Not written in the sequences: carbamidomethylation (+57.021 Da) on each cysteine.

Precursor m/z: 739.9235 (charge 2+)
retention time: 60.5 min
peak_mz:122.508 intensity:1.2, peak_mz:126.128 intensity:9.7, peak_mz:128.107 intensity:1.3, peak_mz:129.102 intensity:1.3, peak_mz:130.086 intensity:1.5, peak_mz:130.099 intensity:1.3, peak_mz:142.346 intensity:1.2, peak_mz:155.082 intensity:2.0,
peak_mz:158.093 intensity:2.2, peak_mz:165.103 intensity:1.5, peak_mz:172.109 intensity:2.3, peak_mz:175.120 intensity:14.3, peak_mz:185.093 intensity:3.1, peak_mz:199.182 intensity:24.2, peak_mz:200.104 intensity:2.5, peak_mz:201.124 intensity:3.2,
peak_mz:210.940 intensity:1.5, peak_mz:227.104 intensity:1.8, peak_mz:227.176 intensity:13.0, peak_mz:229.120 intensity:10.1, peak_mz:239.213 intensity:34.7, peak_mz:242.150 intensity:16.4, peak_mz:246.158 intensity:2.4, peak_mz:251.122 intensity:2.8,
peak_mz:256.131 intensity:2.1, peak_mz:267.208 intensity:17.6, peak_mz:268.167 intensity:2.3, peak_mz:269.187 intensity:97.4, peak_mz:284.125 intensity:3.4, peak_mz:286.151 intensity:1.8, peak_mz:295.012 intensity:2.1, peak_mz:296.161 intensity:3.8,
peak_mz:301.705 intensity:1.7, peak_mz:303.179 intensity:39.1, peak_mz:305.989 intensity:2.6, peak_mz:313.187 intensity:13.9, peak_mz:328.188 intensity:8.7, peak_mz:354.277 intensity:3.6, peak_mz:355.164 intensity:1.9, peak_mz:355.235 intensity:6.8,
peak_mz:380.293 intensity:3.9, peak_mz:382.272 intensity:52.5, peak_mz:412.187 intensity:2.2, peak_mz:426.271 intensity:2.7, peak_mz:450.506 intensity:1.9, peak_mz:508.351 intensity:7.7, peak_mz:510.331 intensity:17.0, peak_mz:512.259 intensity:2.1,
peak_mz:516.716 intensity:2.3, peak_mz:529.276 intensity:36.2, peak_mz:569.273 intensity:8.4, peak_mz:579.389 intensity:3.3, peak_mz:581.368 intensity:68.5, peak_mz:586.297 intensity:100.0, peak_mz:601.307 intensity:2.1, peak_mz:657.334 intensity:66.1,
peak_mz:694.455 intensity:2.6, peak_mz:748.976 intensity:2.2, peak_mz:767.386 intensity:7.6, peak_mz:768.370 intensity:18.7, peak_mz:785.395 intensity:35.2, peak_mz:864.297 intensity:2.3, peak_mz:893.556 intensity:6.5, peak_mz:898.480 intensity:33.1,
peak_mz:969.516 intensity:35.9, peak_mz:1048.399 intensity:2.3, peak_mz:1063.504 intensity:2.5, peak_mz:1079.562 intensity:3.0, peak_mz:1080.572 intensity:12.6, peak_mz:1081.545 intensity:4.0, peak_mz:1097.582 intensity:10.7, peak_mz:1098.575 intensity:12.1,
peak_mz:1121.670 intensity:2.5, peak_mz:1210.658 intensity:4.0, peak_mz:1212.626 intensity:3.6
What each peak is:
175.120,y1 +R
246.158,y2 +A
303.179,y3 +G
529.276,y5 +PE
586.297,y6 +G
657.334,y7 +A
785.395,y8 +Q
898.480,y9 +L
969.516,y10 +A
1097.582,y11 +Q
1210.658,y12 +L
269.187,b2 +(+42.01)-LL
382.272,b3 +L
510.331,b4 +Q
581.368,b5 +A
694.455,b6 +L
893.556,b8 +QA
158.093,y1-17
286.151,y3-17
569.273,y6-17
767.386,y8-18
768.370,y8-17
1079.562,y11-18
128.107,a1
354.277,a3
155.082,int(GP)
172.109,int(QA-28)
199.182,int(LL-28)
200.104,int(QA)
227.104,int(PE)
227.176,int(LL)
242.150,int(LQ)
284.125,int(GPE)
313.187,int(LQA)
355.164,int(AGPE)
355.235,int(LLQ)
426.271,int(LLQA)
Possible sequences:
1. (+42.01)-LLLQALQAGPEGAR [very high, 99%]
Modifications: acetylation on the N-terminus | Calculated mass: 1477.8253 Da | Explained intensity: 81% | Backbone bonds with an ion: 11 of 13 | Species: Homo sapiens | Precursor neutral mass: 1477.832 Da | Residues the ladder does not order: L1-L2, P10-E11

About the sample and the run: Biological source: Homo sapiens. The enzyme used for digestion was trypsin. MS/MS fragmentation: HCD.